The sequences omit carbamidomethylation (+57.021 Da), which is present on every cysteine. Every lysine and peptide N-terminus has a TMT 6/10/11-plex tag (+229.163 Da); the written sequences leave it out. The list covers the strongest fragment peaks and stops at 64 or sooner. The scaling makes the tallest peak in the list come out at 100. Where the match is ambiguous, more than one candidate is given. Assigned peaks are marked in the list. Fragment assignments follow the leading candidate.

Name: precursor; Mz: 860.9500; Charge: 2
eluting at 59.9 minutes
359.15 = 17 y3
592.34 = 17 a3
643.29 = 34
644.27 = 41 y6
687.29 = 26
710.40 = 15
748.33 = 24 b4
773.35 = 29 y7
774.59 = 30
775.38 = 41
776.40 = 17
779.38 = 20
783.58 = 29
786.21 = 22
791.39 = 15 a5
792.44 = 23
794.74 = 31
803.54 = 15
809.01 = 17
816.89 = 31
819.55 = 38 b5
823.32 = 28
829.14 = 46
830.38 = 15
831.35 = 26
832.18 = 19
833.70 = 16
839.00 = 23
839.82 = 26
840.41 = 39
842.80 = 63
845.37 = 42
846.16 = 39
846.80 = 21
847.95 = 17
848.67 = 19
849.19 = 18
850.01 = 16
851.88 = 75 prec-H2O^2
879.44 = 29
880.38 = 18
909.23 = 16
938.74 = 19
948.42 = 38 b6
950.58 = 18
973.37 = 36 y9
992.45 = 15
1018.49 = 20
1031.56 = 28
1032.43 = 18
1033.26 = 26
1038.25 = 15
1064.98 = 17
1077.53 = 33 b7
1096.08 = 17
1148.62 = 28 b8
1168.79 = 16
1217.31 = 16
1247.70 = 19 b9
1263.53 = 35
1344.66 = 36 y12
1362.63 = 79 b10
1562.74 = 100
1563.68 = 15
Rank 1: FGWQAEEAVDIAR
Confidence in the match: secure
Modifications: only the fixed ones
Calculated mass: 1719.8783 Da
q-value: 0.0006
Protein: Cysteine desulfurase IscS (iscS, P0A6B9)
Taxon: Escherichia coli

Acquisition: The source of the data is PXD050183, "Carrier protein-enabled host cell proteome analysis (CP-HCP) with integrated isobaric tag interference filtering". The sample was obtained from Escherichia coli. Recorded for this sample: strain: DH5-alpha; material: cell lysate digest; medium: LB broth. Protein cleavage by trypsin. Fragmentation was carried out by CID, with Orbitrap Fusion as the instrument. Low-resolution MS/MS; allow 0.5 m/z on fragment masses.